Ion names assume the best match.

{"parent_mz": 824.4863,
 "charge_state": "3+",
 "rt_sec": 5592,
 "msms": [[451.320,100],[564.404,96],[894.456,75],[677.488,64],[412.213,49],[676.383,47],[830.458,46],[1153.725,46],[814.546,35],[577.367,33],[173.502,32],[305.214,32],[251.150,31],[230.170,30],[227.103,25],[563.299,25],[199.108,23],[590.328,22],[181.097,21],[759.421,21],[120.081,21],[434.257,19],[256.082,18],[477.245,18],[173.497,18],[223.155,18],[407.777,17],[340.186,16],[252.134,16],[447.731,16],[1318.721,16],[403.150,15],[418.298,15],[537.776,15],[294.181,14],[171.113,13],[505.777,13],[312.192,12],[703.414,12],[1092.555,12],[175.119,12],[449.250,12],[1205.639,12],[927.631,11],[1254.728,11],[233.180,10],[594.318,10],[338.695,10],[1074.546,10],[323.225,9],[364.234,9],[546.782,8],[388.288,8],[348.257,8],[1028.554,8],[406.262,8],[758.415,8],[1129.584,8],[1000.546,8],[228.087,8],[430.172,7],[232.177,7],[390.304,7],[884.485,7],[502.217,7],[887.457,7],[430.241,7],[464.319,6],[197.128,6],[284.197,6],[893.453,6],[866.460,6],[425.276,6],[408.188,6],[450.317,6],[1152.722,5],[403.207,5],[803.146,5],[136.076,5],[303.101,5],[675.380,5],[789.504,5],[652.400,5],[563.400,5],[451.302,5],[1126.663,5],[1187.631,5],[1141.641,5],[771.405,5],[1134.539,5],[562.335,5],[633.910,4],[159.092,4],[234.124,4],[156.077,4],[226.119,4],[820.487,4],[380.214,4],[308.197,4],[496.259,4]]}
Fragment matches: y1 (451.320), y2 (564.404), y3 (677.488), y4 (814.546), y4^2 (407.777), y5 (927.631), y5^2 (464.319), y7 (1153.725), y7^2 (577.367), y8^2 (633.910), y11^2 (789.504), b1 (434.257), b2 (563.299), b3 (676.383), b5 (894.456), b7 (1092.555), b8 (1205.639), b9 (1318.721), b4-CH4SO (759.421), b5-CH4SO (830.458), b7-CH4SO (1028.554), b7-H2O (1074.546), b8-CH4SO (1141.641), b8-H2O (1187.631), b9-CH4SO (1254.728), a1 (406.262), a5 (866.460), int(PT-CO) (171.113), int(PT-H2O) (181.097), int(PT) (199.108), int(LH-CO) (223.155), int(PE) (227.103), int(LH) (251.150), int(PTL-H2O) (294.181), int(PTL) (312.192), int(LPE) (340.186), int(LHL) (364.234), int(PTLL) (425.276), int(PELH) (477.245), int(PELHL) (590.328), int(PELHLL) (703.414), tag ion (305.214)
Top hit: [+304.2071]-EELM[+15.9949]APTLLPELHLLK[+304.2071] (almost certain, 99%)
PTMs: a TMTpro tag on the N-terminus, oxidation on M4 and a TMTpro tag on K16
Molecular formula: C101[13C]14H193N21[15N]4O31S
Monoisotopic mass: 2470.4366 Da
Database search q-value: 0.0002
Protein's organism: Rattus norvegicus
Order taken from the database: M4-A5, P6-T7, P10-E11

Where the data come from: organism=Rattus norvegicus. Sample details: material: whole brain. Cleaved with trypsin. Spectra were recorded on Orbitrap Fusion using HCD fragmentation.